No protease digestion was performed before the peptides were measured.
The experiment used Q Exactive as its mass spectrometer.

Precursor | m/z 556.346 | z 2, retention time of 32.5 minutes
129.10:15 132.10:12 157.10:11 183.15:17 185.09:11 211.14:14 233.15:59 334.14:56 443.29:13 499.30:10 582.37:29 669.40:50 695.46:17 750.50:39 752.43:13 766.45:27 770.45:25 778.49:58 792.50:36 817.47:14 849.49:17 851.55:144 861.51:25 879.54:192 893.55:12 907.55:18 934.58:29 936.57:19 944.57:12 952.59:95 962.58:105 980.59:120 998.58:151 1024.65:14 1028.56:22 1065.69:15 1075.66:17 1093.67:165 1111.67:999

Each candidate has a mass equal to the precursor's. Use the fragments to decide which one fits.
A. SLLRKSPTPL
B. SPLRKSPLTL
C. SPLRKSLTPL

(B)

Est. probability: 99%
Fragment assignments: 132.10 y1, 157.10 a2, 185.09 b2, 233.15 y2, 443.29 y4, 582.37 b5, 669.40 b6, 766.45 b7, 851.55 a8, 879.54 b8, 952.59 a9, 962.58 b9-H2O, 980.59 b9, 1024.65 y9